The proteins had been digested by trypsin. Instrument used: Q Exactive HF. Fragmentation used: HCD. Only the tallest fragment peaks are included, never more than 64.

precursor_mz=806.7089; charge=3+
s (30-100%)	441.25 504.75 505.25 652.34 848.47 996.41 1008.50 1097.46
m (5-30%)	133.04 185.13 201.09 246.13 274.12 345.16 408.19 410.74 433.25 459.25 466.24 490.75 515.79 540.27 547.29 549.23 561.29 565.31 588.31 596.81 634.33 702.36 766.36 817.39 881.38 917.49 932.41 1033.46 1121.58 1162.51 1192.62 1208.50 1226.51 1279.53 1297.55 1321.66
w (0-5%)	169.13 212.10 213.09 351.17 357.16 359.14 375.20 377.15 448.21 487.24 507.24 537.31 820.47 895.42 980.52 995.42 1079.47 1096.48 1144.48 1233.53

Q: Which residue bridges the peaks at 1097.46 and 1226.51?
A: A residue mass of 129.04, that of glutamate (E), matches the observed gap of 129.05.

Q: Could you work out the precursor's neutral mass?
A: From (m/z − 1.00728) × 3 we get 2417.105 Da.

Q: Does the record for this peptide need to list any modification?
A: Yes. The peptide carries the following: carbamidomethylation on C9, deamidation on N14 and oxidation on M21.

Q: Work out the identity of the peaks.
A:
133.04 imm. C(cam)
185.13 int(LA)
201.09 int(AE)
212.10 int(PGG)
246.13 int(C[Carbamidomethyl]L-CO)
274.12 int(C[Carbamidomethyl]L)
345.16 int(C[Carbamidomethyl]LA)
351.17 y3
357.16 int(PVC[Carbamidomethyl])
359.14 int(PGGM[Oxidation])
375.20 b7++
377.15 int(DNF)
408.19 y4
441.25 y5-CH4SO
466.24 b4
504.75 b9++
505.25 y5
537.31 a5
547.29 b5-H2O
549.23 y10++
561.29 b10++
565.31 b5
588.31 y6-CH4SO
596.81 b11++
634.33 b6-H2O
652.34 b6
702.36 y7-CH4SO
766.36 y7
817.39 y8-CH4SO
820.47 a8
848.47 b8
881.38 y8
932.41 y9-CH4SO
996.41 y9
1008.50 b9
1033.46 y10-CH4SO
1097.46 y10
1121.58 b10
1162.51 y11-CH4SO
1192.62 b11
1208.50 y11-H2O
1226.51 y11
1233.53 y12-CH4SO
1279.53 y12-H2O
1297.55 y12
1321.66 b12

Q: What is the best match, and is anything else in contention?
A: INTHVSPVC[Carbamidomethyl]LAETN[Deamidated]DNFPGGM[Oxidation]K, probability 0.95

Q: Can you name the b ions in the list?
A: b4, b5, b6, b7, b8, b9, b10, b11 and b12.

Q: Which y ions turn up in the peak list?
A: y3, y4, y5, y7, y8, y9, y10, y11 and y12.

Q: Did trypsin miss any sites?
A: Zero.

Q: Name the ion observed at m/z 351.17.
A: What appears at m/z 351.17 is y3, namely the last 3 residues (GMK), charge 1+.